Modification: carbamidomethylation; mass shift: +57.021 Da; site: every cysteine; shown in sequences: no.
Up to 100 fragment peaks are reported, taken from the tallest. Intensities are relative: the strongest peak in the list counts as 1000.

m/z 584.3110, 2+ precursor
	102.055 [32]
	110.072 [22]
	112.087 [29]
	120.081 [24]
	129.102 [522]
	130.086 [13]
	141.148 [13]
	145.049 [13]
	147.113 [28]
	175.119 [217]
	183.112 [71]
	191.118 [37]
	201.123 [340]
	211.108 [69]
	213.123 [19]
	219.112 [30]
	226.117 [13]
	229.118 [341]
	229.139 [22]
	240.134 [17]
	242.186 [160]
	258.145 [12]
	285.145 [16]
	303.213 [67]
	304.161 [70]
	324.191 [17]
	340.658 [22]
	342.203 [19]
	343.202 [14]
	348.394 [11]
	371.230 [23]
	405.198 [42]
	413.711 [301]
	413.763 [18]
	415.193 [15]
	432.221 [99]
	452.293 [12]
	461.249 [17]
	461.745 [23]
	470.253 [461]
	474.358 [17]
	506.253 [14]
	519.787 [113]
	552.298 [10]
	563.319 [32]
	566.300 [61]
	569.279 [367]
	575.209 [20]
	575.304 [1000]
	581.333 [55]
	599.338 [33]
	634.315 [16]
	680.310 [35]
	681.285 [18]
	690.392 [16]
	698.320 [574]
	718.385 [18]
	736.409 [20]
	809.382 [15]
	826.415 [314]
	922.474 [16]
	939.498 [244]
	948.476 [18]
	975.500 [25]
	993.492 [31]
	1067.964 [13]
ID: EVLKEHQER
Est. probability: 0.99
Other possibilities: nothing close
Molecular formula: C49H82N16O17
Calculated monoisotopic mass: 1166.6044 Da
Observed mass: 1166.607 Da
What each peak is: 175.119 y(1); 304.161 y(2); 432.221 y(3); 569.279 y(4); 285.145 y(4)^2+; 698.320 y(5); 826.415 y(6); 413.711 y(6)^2+; 939.498 y(7); 470.253 y(7)^2+; 519.787 y(8)^2+; 229.118 b(2); 342.203 b(3); 599.338 b(5); 993.492 b(8); 415.193 y(3)-17; 680.310 y(5)-18; 340.658 y(5)-18^2+; 809.382 y(6)-17; 405.198 y(6)-17^2+; 922.474 y(7)-17; 461.249 y(7)-18^2+; 461.745 y(7)-17^2+; 211.108 b(2)-18; 324.191 b(3)-18; 581.333 b(5)-18; 718.385 b(6)-18; 102.055 a(1); 201.123 a(2); 575.304 precursor-18^2+; 240.134 int. KE-18; 242.186 int. LK; 258.145 int. KE; 371.230 int. LKE; 110.072 Imm-H; 112.087 Imm-R-17

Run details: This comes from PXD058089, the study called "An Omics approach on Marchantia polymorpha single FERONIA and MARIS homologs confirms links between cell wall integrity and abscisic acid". The sample was sourced from Marchantia polymorpha. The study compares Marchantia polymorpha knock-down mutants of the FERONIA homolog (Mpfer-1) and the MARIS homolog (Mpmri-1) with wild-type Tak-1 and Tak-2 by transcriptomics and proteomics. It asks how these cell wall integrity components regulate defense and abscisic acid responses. Sample details: run type: fraction series; material: thallus with rhizoids; pooled conditions: Tak-1, Tak-2, Mpfer-1, Mpmri-1; extract: strong cation exchange fractionation; fraction: SCX fraction 8. Digest: trypsin. The spectra come from Q Exactive Plus, and fragmentation was by HCD.